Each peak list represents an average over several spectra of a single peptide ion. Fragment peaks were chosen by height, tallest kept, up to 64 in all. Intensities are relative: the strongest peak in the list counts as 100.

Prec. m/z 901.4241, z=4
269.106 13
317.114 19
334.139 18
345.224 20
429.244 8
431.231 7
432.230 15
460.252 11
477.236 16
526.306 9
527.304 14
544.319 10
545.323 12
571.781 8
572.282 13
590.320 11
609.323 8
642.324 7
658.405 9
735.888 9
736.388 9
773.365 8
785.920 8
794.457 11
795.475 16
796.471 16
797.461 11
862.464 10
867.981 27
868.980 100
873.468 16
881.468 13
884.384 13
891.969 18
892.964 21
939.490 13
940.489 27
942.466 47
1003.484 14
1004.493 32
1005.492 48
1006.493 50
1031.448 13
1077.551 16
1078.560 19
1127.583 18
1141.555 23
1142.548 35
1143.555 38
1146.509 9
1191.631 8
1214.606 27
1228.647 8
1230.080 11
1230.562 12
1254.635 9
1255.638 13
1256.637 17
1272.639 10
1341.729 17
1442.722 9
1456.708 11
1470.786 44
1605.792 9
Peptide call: MHQFDKVEMVQIVRPEDSM(+15.99)AALEEMTGHAEK
Est. probability: 0.50
Runners-up: MHQFDKVEM(+15.99)VQIVRPEDSMAALEEMTGHAEK, 0.05; another sequence or form, 0.45
Interpreted peaks (best match): {"269.106": "b2", "642.324": "y6", "773.365": "y7", "1031.448": "y9", "1146.509": "b9", "1230.080": "b21++", "1230.562": "b21++ iso1"}

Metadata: The sample was obtained from Escherichia coli. Tandem mass spectra were obtained by HCD.